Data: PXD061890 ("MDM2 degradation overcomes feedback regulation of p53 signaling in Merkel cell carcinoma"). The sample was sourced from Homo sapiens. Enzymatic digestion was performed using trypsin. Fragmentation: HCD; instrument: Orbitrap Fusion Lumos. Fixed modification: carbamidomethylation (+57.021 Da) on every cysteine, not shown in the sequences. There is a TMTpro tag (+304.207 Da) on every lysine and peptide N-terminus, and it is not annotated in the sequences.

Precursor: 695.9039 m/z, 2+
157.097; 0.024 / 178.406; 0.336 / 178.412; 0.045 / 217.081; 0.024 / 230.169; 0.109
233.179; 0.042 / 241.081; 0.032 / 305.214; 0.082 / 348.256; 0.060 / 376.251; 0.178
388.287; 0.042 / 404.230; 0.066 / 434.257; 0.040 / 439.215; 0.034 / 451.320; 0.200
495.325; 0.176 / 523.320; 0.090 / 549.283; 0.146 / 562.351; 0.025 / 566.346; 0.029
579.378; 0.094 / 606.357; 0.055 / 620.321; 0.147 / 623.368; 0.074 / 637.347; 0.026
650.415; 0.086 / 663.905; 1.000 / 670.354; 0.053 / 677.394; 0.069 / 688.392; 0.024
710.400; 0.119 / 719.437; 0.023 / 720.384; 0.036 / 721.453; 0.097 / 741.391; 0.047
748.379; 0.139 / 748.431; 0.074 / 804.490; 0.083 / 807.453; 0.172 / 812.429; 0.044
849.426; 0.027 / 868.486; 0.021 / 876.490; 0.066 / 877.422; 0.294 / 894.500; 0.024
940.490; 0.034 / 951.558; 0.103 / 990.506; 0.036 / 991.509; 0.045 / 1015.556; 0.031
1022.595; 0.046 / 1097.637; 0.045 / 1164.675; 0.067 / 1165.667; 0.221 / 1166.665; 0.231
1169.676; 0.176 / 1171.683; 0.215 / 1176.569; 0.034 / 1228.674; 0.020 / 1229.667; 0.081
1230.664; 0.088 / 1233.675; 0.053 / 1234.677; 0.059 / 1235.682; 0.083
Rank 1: AFM[Oxidation]AAQK (prob. 0.99)
Chemical formula: C50[13C]14H105N11[15N]4O16S | Theoretical neutral mass: 1389.7936 Da | Precursor mass error: -0.2 ppm | Share of listed intensity explained: 44% | Bond coverage: 6 of 6 | From protein: Epithelial splicing regulatory protein 1 (ESRP1, Q6NXG1) | Protein's organism: Homo sapiens | Precursor neutral mass: 1389.793 Da | Stretches of unproven order: none
Explained peaks:
451.320	y1
579.378	y2
650.415	y3
721.453	y4
868.486	y5
1015.556	y6
376.251	b1
523.320	b2
670.354	b3
741.391	b4
812.429	b5
940.490	b6
562.351	y2-NH3
804.490	y5-CH4SO
951.558	y6-CH4SO
606.357	b3-CH4SO
677.394	b4-CH4SO
748.431	b5-CH4SO
876.490	b6-CH4SO
348.256	a1
495.325	a2
663.905	parent-CH4SO++
305.214	whole tag